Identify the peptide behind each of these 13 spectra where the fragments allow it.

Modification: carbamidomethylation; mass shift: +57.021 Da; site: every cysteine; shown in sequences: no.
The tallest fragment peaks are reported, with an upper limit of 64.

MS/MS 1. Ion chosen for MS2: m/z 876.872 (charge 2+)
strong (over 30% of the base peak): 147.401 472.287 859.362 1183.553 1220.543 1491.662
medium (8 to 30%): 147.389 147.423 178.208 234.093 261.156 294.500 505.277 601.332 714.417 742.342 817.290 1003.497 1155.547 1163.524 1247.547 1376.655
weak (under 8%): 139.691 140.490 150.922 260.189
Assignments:
472.287,y4
601.332,y5
714.417,y6
1003.497,y8
1163.524,y9
1220.543,y10
1491.662,y13
234.093,a2
Match: CTN(deam)GVGCCEIEPLSR
Chance of being right: 0.90
Calculated monoisotopic mass: 1751.7277 Da
Backbone bonds with an ion: 7 of 14

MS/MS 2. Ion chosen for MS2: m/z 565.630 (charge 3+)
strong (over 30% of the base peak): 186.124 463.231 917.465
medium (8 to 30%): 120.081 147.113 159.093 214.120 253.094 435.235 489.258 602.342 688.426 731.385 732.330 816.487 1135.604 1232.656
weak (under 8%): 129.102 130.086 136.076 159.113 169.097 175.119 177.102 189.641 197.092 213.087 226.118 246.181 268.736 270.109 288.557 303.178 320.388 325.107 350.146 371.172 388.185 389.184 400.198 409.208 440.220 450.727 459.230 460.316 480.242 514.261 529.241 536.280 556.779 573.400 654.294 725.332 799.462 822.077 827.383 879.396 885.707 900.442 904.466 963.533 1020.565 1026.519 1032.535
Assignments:
147.113,y1
246.181,y2
460.316,y4
573.400,y5
688.426,y6
816.487,y7
1020.565,y9
1135.604,y10
1232.656,y11
253.094,b2
350.146,b3
463.231,b4
732.330,b7
879.396,b8
129.102,y1-H2O
130.086,y1-NH3
799.462,y7-NH3
435.235,a4
213.087,int DP
270.109,int PN(deam)G
120.081,imm. F
Match: HDPLPN(deam)GFQDLTIVK
Chance of being right: 0.98
Calculated monoisotopic mass: 1693.8675 Da
Backbone bonds with an ion: 12 of 14

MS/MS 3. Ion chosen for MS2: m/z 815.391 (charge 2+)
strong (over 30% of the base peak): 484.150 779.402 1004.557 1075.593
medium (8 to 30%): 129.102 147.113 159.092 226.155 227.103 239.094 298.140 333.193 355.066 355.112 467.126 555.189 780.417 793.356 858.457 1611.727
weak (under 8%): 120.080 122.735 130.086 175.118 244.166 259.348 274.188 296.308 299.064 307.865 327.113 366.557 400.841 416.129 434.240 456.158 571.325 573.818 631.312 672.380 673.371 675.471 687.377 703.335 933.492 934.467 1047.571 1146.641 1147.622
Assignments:
147.113,y1
333.193,y2
434.240,y3
779.402,y6
1004.557,y8
1075.593,y9
1146.641,y10
573.818,y10^2+
355.112,b3
484.150,b4
555.189,b5
129.102,y1-H2O
130.086,y1-NH3
467.126,b4-NH3
327.113,a3
456.158,a4
226.155,int PK
227.103,int PE
298.140,int PEA
571.325,int PKPTF
120.080,imm. F
159.092,imm. W
Match: CN(-nh3)PEAAPKPTFTWK
Chance of being right: 0.75

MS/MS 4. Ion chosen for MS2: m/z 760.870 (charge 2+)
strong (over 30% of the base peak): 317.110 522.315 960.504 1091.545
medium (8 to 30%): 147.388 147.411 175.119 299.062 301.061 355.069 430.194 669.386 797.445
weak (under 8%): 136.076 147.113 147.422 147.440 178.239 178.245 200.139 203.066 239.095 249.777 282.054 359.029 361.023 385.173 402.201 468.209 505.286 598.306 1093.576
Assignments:
175.119,y1
522.315,y4
669.386,y5
797.445,y6
960.504,y7
1091.545,y8
203.066,b2
317.110,b3
430.194,b4
505.286,y4-NH3
402.201,a4
136.076,imm. Y
Match: SN(deam)NIMYQFPLHR
Chance of being right: 0.95
Calculated monoisotopic mass: 1519.7242 Da
Backbone bonds with an ion: 8 of 11

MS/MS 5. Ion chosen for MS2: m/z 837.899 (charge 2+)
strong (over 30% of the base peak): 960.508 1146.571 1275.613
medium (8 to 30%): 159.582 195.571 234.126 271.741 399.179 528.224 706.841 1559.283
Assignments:
960.508,y8
1146.571,y10
1275.613,y11
706.841,y12^2+
399.179,b3
528.224,b4
234.126,a2
Match: NFHEADQLSDRDVK with an M+1 precursor
Chance of being right: 0.90
Calculated monoisotopic mass: 1672.7805 Da
Backbone bonds with an ion: 4 of 13

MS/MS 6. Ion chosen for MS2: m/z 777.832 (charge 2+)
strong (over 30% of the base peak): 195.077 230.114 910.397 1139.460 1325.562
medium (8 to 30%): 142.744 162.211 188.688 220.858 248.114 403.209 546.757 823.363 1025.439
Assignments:
403.209,y4
823.363,y8
910.397,y9
1025.439,y10
1139.460,y11
1325.562,y12
230.114,b2
Match: TQWNN(deam)SEGFSGGNR
Chance of being right: 0.85
Calculated monoisotopic mass: 1553.6495 Da
Backbone bonds with an ion: 6 of 13

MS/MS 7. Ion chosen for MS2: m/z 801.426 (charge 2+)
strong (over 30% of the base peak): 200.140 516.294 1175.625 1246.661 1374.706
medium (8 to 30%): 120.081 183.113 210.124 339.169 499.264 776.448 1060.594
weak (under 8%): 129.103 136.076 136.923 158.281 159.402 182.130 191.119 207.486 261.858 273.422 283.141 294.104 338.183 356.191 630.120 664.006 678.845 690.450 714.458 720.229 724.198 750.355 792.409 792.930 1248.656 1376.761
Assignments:
516.294,y4
776.448,y6
1060.594,y9
1175.625,y10
1246.661,y11
1374.706,y12
356.191,b3
499.264,y4-NH3
210.124,b2-H2O
338.183,b3-H2O
339.169,b3-NH3
200.140,a2
120.081,imm. F
Match: QVQAN(deam)GNLLFPPFR
Chance of being right: 0.90
Calculated monoisotopic mass: 1600.8362 Da
Backbone bonds with an ion: 6 of 13

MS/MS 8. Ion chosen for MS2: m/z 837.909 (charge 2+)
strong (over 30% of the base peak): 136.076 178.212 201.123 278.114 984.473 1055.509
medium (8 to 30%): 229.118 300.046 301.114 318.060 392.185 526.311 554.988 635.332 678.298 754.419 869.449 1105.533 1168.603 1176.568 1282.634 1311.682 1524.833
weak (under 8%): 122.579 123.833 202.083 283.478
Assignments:
526.311,y4
754.419,y6
869.449,y7
984.473,y8
1055.509,y9
1168.603,y10
1282.634,y11
229.118,b2
392.185,b3
201.123,a2
278.114,int YN
136.076,imm. Y
Match: DIYNLADDEVLTHR with an M+1 precursor
Chance of being right: 0.99
Calculated monoisotopic mass: 1672.8057 Da
Backbone bonds with an ion: 8 of 13

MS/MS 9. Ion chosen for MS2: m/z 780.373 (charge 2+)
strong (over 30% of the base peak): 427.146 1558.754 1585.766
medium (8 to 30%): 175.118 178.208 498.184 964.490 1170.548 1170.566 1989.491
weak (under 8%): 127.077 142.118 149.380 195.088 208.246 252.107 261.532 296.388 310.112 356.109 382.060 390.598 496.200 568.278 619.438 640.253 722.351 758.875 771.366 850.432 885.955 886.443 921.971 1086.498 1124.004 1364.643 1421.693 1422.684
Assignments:
175.118,y1
964.490,y8
1364.643,y11
1421.693,y12
195.088,b2
310.112,b3
496.200,b4
771.366,parent-NH3^2+
1558.754,parent
1422.684,y12 M+1
Match: HGDWVQFQVATDR with an M+1 precursor
Chance of being right: 0.85
Calculated monoisotopic mass: 1557.7324 Da
Backbone bonds with an ion: 6 of 12

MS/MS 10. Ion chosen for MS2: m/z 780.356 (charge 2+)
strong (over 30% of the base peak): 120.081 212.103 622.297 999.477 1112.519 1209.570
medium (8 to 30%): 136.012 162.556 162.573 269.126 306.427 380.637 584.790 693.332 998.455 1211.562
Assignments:
622.297,y5
693.332,y6
1112.519,y10
1209.570,y11
212.103,int PN
269.126,int PNG
120.081,imm. F
Match: AMFPNGTFAGDQFR with an M+1 precursor
Chance of being right: 0.90
Calculated monoisotopic mass: 1557.7034 Da
Backbone bonds with an ion: 4 of 13

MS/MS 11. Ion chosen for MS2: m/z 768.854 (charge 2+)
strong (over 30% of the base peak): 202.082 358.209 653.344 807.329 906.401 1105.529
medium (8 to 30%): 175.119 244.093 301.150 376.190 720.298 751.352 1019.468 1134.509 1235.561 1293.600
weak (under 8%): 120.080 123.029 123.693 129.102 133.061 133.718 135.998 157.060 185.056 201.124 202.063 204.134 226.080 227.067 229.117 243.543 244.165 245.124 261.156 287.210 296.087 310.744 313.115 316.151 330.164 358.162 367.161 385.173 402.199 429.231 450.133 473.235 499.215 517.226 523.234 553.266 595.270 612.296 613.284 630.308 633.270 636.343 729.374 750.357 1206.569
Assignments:
204.134,y2
261.156,y3
358.209,y4
473.235,y5
633.270,y6
720.298,y7
807.329,y8
906.401,y9
1134.509,y11
1235.561,y12
202.082,b2
301.150,b3
402.199,b4
517.226,b5
630.308,b6
729.374,b7
129.102,y1-H2O
185.056,b2-NH3
385.173,b4-NH3
499.215,b5-H2O
612.296,b6-H2O
613.284,b6-NH3
201.124,int VT
229.117,int DL
316.151,int VTD
330.164,int TDL
429.231,int VTDL
Match: SNVTDLVSSCDPGGK with an M+1 precursor
Chance of being right: 0.99
Calculated monoisotopic mass: 1534.6933 Da
Backbone bonds with an ion: 12 of 14

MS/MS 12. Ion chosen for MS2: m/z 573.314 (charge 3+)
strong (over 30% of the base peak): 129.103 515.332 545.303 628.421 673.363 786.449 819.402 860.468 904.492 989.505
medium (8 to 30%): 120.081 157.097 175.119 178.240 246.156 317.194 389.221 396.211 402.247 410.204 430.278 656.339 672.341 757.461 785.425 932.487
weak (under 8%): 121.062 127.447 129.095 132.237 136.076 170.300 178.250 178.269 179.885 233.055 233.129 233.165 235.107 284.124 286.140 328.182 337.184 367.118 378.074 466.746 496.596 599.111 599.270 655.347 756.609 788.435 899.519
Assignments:
175.119,y1
246.156,y2
317.194,y3
430.278,y4
545.303,y5
673.363,y6
337.184,y6^2+
786.449,y7
899.519,y8
389.221,b3
672.341,b6
819.402,b7
410.204,b7^2+
932.487,b8
466.746,b8^2+
655.347,y6-H2O
656.339,y6-NH3
328.182,y6-H2O^2+
233.129,a2
904.492,a8
284.124,int PAD
120.081,imm. F
136.076,imm. Y
Match: PYKPADFLLQDIAAR
Chance of being right: 0.99
Calculated monoisotopic mass: 1716.9199 Da
Backbone bonds with an ion: 10 of 14

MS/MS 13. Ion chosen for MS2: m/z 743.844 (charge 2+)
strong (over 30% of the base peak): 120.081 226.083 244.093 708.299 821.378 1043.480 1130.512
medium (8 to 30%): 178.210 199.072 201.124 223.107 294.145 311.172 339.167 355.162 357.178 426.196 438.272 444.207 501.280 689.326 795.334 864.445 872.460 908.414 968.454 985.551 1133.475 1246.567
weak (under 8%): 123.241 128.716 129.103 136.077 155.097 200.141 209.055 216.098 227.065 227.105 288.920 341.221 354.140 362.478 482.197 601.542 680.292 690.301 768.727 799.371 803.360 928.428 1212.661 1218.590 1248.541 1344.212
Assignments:
223.107,y2
689.326,y6
1043.480,y9
1130.512,y10
244.093,b2
357.178,b3
444.207,b4
799.371,y7-H2O
226.083,b2-H2O
227.065,b2-NH3
339.167,b3-H2O
426.196,b4-H2O
1246.567,b11-H2O
216.098,a2
201.124,int IS
227.105,int PE
354.140,int HTD
355.162,int PEQ
482.197,int QHTD
708.299,int PEQHTD
120.081,imm. F
Match: ENISPEQHTDLFG
Chance of being right: 0.90
Calculated monoisotopic mass: 1485.6736 Da
Backbone bonds with an ion: 5 of 12
Termini: one end was not made by the enzyme

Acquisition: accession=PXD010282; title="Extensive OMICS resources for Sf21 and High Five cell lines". Organisms in this study: Spodoptera frugiperda and Trichoplusia ni. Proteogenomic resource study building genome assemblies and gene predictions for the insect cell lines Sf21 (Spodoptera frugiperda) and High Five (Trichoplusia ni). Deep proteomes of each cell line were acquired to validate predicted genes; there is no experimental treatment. Proteins were cut into peptides with trypsin. Processing: isotope clusters collapsed and converted to charge 1; other peaks left as measured.